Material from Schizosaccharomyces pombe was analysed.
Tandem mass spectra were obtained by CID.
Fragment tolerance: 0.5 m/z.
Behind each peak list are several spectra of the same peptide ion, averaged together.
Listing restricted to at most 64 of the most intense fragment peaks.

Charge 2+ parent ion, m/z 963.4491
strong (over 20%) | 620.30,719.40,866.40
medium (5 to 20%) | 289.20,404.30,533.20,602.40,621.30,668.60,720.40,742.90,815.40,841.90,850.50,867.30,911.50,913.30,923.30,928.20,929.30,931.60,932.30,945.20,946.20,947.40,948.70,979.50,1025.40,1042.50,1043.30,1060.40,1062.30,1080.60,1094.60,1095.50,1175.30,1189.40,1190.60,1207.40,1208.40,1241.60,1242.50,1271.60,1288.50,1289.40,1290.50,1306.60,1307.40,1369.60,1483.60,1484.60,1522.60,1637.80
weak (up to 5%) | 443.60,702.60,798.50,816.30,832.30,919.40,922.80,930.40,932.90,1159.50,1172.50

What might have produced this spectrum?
{"LLSENQM(+15.99)DLFVSEDGGR": 0.99}

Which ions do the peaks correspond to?
620.30,y6
866.40,y8
719.40,y7
850.50,y15^2
1306.60,b11
621.30,y6 iso1
1094.60,y10
867.30,y8 iso1
1241.60,y11
404.30,y4
720.40,y7 iso1
979.50,y9
289.20,y3
1307.40,b11 iso1
533.20,y5
1060.40,b9
1369.60,y12
1042.50,b9-18
1190.60,b10-17
1483.60,y13
1242.50,y11 iso1
602.40,y6-18
1484.60,y13 iso1
1637.80,b14
1095.50,y10 iso1
1522.60,b13
815.40,b7-17
919.40,a8
832.30,b7

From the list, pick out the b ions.
b7, b9, b11, b13 and b14.

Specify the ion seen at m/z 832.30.
mz=832.30; ion=b7; description=the first 7 residues (LLSENQM), charge 1+

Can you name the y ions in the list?
y3, y4, y5, y6, y7, y8, y9, y10, y11, y12, y13 and y15.

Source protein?
Vacuolar protein sorting/targeting protein 10 (vps10, O42930), residues 448 to 464.